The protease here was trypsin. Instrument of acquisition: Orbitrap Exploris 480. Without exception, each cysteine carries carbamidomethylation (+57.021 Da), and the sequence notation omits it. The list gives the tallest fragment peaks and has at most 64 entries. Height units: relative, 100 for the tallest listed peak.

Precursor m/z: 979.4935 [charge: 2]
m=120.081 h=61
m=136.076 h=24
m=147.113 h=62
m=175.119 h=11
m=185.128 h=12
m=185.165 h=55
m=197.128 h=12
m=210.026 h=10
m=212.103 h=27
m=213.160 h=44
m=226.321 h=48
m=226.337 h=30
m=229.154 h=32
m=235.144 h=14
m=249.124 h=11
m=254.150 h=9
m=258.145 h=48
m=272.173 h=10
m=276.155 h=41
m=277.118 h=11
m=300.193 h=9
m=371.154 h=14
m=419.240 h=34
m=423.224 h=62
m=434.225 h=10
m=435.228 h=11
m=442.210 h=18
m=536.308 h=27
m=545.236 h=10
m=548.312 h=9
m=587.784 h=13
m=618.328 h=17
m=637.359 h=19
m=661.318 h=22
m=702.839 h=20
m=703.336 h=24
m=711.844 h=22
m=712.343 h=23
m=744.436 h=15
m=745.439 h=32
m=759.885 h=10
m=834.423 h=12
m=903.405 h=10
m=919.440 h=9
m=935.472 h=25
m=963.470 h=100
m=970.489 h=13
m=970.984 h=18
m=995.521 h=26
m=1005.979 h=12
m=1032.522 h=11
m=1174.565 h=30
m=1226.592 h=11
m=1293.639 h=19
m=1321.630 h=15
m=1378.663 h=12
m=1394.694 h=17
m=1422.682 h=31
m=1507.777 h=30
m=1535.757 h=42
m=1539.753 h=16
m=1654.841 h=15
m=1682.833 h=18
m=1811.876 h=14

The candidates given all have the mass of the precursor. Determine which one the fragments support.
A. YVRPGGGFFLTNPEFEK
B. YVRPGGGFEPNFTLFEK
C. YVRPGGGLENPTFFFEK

Candidate B.

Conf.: 0.99
Interpreted peaks: b9 963.470, y1 147.113, y3 423.224, immonium F 120.081, y2-H2O 258.145, b14 1535.757, y2 276.155, b3 419.240, b13 1422.682, b11 1174.565, a14 1507.777, PN internal 212.103, y4 536.308, y8 995.521, a9 935.472, b13-NH3 2+ 703.336, immonium Y 136.076, b13 2+ isotope 712.343, b12 2+ 661.318, b13 2+ 711.844, b13-H2O 2+ 702.839, y5 637.359, a12 1293.639, prec-NH3 2+ 970.984, b15 1682.833, a13 1394.694, y14 1539.753, b12 1321.630, a15 1654.841, b16 1811.876, a2 235.144, prec-H2O 2+ 970.489, b11 2+ 587.784, b8 834.423, FT internal 249.124, FE internal 277.118, PGGGFE internal 545.236